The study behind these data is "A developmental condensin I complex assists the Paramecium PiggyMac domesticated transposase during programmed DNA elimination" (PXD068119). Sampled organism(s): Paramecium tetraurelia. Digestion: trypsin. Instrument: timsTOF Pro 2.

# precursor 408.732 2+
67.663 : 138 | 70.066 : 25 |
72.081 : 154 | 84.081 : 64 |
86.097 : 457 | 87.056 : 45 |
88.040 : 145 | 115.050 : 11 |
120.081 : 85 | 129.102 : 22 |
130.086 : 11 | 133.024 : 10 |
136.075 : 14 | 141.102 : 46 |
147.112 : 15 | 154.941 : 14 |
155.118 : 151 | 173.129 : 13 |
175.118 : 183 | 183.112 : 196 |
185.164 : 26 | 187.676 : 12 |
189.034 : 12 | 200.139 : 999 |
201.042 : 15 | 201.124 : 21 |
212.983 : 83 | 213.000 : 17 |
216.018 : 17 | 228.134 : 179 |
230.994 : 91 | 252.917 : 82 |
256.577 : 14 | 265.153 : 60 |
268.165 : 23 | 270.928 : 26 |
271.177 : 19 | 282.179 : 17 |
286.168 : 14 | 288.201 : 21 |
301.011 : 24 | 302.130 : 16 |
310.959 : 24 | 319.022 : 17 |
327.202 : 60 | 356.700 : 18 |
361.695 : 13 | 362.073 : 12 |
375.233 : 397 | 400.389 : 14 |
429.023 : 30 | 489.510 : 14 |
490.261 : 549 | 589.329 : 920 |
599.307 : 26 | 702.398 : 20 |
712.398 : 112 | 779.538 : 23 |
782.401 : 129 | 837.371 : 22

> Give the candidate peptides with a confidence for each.
NLVDSLR
Certainty: almost certain
Other contenders: none

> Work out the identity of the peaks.
- 200.139: a2
- 589.329: y5
- 490.261: y4
- 86.097: imm L/I
- 375.233: y3
- 183.112: int SL-H2O
- 175.118: y1
- 228.134: b2
- 72.081: imm V
- 88.040: imm D
- 327.202: b3
- 87.056: a1
- 288.201: y2
- 201.124: int SL
- 271.177: y2-NH3
- 173.129: int SL-CO

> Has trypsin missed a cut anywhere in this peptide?
No.